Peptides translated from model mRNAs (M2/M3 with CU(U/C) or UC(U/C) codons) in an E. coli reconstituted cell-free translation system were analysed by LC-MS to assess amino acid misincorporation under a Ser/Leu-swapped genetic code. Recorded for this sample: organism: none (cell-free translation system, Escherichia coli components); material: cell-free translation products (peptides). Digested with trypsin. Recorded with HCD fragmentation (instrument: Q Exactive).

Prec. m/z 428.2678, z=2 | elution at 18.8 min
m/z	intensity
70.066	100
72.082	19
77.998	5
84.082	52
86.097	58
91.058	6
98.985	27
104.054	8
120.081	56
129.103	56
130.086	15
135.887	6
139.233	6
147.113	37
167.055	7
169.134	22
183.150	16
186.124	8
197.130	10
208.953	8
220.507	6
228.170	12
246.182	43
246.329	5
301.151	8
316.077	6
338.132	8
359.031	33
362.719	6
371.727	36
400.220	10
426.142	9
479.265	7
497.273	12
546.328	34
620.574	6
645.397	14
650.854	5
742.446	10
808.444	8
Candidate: LPVGKDVK [near certain, 99%]
Chemical formula: C39H70N10O11; Intensity explained: 72%; Bond coverage: 5 of 7; Precursor neutral mass: 854.521 Da; Peptide ends: one end was not made by the enzyme; Order not shown by the fragments: G4-D6
Matched peaks:
y(1): 147.113
y(2): 246.182
y(5): 546.328
y(6): 645.397
y(7): 742.446
y(7) 2+: 371.727
y(1)-H2O: 129.103
y(1)-NH3: 130.086
y(2)-H2O: 228.170
y(7)-H2O 2+: 362.719
a(2): 183.150
internal-PV-CO: 169.134
internal-GK: 186.124
internal-PV: 197.130
internal-GKD: 301.151
internal-VGKD: 400.220
internal-PVGKD: 497.273
imm. P: 70.066
imm. V: 72.082
imm. K-NH3: 84.082
imm. L/I: 86.097